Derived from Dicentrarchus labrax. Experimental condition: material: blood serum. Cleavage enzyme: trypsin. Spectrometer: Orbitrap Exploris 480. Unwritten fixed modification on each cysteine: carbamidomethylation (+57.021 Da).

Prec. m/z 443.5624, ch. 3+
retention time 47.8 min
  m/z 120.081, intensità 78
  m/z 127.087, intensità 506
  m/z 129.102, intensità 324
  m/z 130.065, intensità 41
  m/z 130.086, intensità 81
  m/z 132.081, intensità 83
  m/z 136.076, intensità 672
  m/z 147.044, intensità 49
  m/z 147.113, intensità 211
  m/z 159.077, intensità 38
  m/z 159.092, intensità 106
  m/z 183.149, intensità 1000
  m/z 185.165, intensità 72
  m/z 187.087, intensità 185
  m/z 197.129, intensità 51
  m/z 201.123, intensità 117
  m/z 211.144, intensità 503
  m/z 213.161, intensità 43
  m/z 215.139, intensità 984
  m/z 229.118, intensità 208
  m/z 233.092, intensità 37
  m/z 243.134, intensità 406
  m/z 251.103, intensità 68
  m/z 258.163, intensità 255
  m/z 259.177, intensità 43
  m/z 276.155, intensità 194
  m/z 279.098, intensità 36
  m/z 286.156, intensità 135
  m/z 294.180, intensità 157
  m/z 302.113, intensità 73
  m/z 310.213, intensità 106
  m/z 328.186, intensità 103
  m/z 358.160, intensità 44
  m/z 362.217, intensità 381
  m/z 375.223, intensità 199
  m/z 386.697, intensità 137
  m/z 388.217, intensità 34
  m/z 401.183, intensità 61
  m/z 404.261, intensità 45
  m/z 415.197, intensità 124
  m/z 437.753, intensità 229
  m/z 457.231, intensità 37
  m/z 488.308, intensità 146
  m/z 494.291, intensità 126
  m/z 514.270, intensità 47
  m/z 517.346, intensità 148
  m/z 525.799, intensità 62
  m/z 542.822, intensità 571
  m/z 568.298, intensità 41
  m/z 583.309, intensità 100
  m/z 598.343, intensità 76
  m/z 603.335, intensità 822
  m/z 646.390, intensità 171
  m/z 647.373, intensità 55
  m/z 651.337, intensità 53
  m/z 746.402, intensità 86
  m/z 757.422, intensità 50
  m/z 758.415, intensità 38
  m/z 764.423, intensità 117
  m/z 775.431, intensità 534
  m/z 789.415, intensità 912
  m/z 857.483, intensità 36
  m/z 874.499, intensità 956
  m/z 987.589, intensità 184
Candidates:
#1 YDASKIEVEFK (0.99)
Modifications: none
Molecular formula: C61H93N13O20
Monoisotopic mass: 1327.6660 Da
Precursor mass error: -0.5 ppm
Matched intensity: 24%
Protein match: Vitellogenin domain-containing protein (apobb.1, A0A8C4GX89)
Protein's organism: Dicentrarchus labrax
Neutral mass: 1327.665 Da
Explained peaks: y1 = 147.11 | y2 = 294.18 | y5 = 651.34 | y6 = 764.42 | y9++ = 525.80 | y10++ = 583.31 | b2 = 279.10 | y1-H2O = 129.10 | y1-NH3 = 130.09 | y6-H2O = 746.40 | y7-H2O = 874.50 | y7-H2O++ = 437.75 | a2 = 251.10 | EVE internal = 358.16 | imm F = 120.08 | imm Y = 136.08
Probably mixed in: LEPIVEELRTK [z=3] - b2 = 243.13 | y3 = 404.26 | y4 = 517.35 | y5 = 646.39 | y6 = 775.43 | y8 = 987.59